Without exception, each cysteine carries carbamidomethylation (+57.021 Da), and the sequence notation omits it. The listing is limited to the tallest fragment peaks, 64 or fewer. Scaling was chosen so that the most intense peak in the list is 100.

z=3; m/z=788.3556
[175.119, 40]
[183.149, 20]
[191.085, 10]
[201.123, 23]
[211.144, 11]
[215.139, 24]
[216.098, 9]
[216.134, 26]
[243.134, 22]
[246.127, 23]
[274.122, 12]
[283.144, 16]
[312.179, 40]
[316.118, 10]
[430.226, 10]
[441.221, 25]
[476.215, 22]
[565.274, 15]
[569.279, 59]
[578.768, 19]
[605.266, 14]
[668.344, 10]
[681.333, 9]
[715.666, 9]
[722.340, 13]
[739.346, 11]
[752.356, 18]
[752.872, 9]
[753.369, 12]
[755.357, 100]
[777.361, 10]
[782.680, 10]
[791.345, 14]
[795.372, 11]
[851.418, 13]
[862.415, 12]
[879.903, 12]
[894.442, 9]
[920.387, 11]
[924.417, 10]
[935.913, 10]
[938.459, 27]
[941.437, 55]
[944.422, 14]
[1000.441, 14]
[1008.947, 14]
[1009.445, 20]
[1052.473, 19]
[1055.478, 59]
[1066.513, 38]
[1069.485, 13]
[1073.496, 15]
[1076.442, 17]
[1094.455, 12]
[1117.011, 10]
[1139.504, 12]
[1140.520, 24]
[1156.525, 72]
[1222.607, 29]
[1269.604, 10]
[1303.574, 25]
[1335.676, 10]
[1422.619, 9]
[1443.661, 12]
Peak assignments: 175.12 (y1); 312.18 (y2); 441.22 (y3); 569.28 (y4); 755.36 (y5); 941.44 (y6); 1055.48 (y7); 1156.53 (y8); 578.77 (y8^2+); 1269.60 (y9); 1443.66 (y11); 722.34 (y11^2+); 879.90 (y13^2+); 944.42 (y14^2+); 1008.95 (y15^2+); 715.67 (y16^3+); 476.22 (b4); 605.27 (b5); 791.35 (b6); 920.39 (b7); 1094.46 (b9); 1422.62 (b12); 924.42 (y6-NH3); 1139.50 (y8-NH3); 935.91 (y14-NH3^2+); 1000.44 (y15-NH3^2+); 1076.44 (b9-H2O); 191.09 (a2); 782.68 (precursor-NH3^3+); 201.12 (internal SI); 215.14 (internal IT); 216.10 (internal TN); 216.13 (internal SK); 1009.45 (y15^2+ isotope)
Suggested sequence: MSKEEWESSITNWWQEHR
Match confidence: 99%
Modified residues: none | Error: +0.5 ppm | Bond coverage: 15 of 17 | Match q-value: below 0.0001 | Neutral mass: 2362.045 Da | Order not shown by the fragments: M1-S2

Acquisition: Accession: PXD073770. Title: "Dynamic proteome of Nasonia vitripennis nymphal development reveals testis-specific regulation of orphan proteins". The sample was taken from Nasonia vitripennis. Digest: trypsin. Tandem mass spectra were obtained on Q Exactive HF.